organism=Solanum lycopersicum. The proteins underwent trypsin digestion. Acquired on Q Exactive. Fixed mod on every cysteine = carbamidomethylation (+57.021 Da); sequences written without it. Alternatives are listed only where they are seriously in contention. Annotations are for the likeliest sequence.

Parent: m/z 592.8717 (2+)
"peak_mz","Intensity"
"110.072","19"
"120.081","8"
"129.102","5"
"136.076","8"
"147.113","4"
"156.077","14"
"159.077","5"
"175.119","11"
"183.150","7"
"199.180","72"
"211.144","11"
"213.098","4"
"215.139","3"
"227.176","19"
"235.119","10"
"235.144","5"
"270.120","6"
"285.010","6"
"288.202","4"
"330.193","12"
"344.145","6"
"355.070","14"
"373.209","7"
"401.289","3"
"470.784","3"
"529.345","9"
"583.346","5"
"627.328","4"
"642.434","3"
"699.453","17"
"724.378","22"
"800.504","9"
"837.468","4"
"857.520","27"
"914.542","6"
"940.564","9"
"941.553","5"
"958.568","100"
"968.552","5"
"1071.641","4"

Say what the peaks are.
y1+ 175.119, y2+ 288.202, y3+ 401.289, y4+ 529.345, y5+ 642.434, y6+ 699.453, y7+ 800.504, y8+ 857.520, y9+ 958.568, y10+ 1071.641, b2+ 227.176, y9-H2O+ 940.564, y9-NH3+ 941.553, y9-H2O++ 470.784, a2+ 199.180, int. TG 159.077, int. IT 215.139, int. ITGT 373.209

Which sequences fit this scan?
LITGTGLQLLR - near certain, 99%

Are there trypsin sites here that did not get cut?
No missed cleavages.

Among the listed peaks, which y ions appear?
y1, y2, y3, y4, y5, y6, y7, y8, y9 and y10.